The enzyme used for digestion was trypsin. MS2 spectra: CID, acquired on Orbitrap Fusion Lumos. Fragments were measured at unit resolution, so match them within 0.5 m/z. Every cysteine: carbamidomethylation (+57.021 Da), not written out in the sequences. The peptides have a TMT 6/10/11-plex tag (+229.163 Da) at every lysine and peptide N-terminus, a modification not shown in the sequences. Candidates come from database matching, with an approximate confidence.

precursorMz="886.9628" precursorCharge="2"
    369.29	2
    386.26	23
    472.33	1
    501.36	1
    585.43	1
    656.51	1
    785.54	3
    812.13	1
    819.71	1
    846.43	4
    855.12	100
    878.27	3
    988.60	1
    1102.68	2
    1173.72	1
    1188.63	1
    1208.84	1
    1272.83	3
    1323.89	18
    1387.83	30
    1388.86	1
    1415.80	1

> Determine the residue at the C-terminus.
Arginine, R.

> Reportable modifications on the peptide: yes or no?
Yes, report oxidation on M6.

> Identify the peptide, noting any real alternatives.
{"QNLAEM[Oxidation]GLAVDPNR": 0.99}

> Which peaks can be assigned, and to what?
386.26 y3
472.33 b2
501.36 y4
585.43 b3
656.51 b4
785.54 b5
878.27 p-H2O^2
1102.68 b8
1173.72 b9
1272.83 b10
1387.83 b11
1388.86 b11 iso1

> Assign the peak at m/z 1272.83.
The annotation at m/z 1272.83 is b10, which stands for the first 10 residues (QNLAEMGLAV), charge 1+.

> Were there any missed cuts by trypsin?
No missed cleavages.

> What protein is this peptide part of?
Nucleolar protein 16 (NOP16, Q9Y3C1), residues 51 to 64.

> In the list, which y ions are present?
y3 and y4.